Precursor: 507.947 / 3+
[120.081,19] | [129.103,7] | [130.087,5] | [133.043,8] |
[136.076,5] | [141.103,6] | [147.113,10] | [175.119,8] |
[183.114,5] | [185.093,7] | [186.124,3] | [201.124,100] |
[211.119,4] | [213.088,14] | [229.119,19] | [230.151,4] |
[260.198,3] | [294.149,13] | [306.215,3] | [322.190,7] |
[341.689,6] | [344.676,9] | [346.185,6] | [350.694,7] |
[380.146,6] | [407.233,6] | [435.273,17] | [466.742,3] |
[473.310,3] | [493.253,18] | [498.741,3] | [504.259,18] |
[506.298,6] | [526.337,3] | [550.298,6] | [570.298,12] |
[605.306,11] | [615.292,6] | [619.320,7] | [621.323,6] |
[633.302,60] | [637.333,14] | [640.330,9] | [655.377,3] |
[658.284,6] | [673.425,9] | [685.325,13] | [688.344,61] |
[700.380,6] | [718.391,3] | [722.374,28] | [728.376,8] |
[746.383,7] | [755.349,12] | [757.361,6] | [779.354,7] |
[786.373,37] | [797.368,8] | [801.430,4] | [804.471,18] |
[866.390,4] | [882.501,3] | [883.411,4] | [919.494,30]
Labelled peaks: 175.119 is y1 +R, 346.185 is y3 +NG, 493.253 is y4 +F, 640.330 is y5 +F, 755.349 is y6 +D, 883.411 is y7 +Q, 498.741 is y8 2+ +L, 526.337 is b4, 882.501 is b7 +LQD, 866.390 is y7-NH3, 637.333 is b10-NH3 2+, 129.103 is a1, 120.081 is Imm-F
Ranking:
- [+57.0215]-VQKLLQDFFNGR (doubtful, 20%)
- VQK[+57.0215]LLQDFFNGR (doubtful, 20%)

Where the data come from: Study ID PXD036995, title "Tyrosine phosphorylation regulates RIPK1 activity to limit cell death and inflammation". Taxonomy: Homo sapiens. Proteolytic enzyme: trypsin. Recorded with HCD fragmentation (instrument: Orbitrap Fusion).